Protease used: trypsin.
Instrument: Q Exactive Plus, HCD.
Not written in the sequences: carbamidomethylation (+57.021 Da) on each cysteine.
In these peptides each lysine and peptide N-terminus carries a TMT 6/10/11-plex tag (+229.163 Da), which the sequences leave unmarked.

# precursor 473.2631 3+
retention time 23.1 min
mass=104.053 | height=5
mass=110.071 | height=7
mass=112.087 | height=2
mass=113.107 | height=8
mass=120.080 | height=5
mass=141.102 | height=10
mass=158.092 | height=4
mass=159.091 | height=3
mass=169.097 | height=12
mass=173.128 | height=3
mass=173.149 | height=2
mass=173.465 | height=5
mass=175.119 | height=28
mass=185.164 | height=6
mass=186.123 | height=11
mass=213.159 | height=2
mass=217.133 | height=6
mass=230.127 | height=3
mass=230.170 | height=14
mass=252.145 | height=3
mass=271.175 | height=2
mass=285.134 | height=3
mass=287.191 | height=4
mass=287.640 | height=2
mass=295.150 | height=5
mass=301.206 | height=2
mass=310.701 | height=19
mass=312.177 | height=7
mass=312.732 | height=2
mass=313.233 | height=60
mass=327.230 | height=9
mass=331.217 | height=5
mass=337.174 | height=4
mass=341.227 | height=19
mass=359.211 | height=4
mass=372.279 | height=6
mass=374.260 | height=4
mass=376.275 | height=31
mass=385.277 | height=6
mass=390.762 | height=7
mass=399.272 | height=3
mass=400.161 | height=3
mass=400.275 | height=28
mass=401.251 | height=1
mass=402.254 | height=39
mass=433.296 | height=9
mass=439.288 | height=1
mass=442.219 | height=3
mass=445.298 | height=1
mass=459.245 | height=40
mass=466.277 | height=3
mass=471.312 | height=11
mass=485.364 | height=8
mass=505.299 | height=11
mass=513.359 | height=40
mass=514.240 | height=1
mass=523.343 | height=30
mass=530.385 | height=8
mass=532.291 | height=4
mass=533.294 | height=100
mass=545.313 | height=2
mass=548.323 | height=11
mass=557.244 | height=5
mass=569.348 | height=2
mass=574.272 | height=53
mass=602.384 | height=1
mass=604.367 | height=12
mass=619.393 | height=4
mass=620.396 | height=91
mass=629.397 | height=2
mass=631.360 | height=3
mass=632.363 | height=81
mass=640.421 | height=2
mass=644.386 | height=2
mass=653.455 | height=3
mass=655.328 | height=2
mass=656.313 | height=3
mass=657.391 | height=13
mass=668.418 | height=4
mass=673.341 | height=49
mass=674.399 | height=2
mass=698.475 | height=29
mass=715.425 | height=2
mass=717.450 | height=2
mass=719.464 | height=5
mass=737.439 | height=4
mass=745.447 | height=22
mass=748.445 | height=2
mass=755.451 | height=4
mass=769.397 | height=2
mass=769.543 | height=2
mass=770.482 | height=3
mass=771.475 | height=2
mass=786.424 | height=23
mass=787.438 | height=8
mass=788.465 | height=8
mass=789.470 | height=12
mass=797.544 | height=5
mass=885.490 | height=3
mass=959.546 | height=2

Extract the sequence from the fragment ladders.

At charge 3+, a precursor m/z of 473.2631 gives a neutral mass of 1416.767 Da.

y series read C-terminus first; origin at water plus a proton (19.018):
y1 175.119: +156.101 = R
y2 312.177: +137.058 = H
y3 459.245: +147.068 = F
y4 574.272: +115.027 = D
y5 673.341: +99.069 = V
y6 786.424: +113.083 = L/I
y7 885.490: +99.066 = V
MH+ - last y ion: 532.28 = a gap consistent with M(+15.99) + R, after taking off the terminal +229.16

Reading from the N-terminal end, the b series starts at a proton (1.007):
b1 331.217: +330.210 = T with the terminal +229.16
b2 402.254: +71.037 = A
b3 533.294: +131.040 = M
b4 632.363: +99.069 = V
b5 745.447: +113.084 = L/I
b7 959.546: +214.099 = a gap consistent with D + V
From the last b ion to the whole peptide (MH+ - H2O): 440.22 = a gap (residues unknown)

It matches TAMVLVDFHR, which is 1416.775 Da by calculation. Telling L from I takes more than these masses.

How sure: 99%
Fragment ions:
  533.294 b(3)
  632.363 b(4)
  574.272 y(4)
  673.341 y(5)
  459.245 y(3)
  402.254 b(2)
  175.119 y(1)
  786.424 y(6)
  745.447 b(5)
  230.170 tag ion
  604.367 a(4)
  505.299 a(3)
  312.177 y(2)
  110.071 imm(H)
  185.164 int VL-CO
  331.217 b(1)
  104.053 imm(M)
  557.244 y(4)-NH3
  295.150 y(2)-NH3
  120.080 imm(F)
  374.260 a(2)
  337.174 y(5)++
  158.092 y(1)-NH3
  285.134 int FH
  442.219 y(3)-NH3
  885.490 y(7)
  656.313 y(5)-NH3
  400.161 int DFH
  230.127 y(3)++
  769.397 y(6)-NH3
  959.546 b(7)
  213.159 int VL
  717.450 a(5)
  655.328 y(5)-H2O
  287.640 y(4)++
  112.087 imm(R-NH3)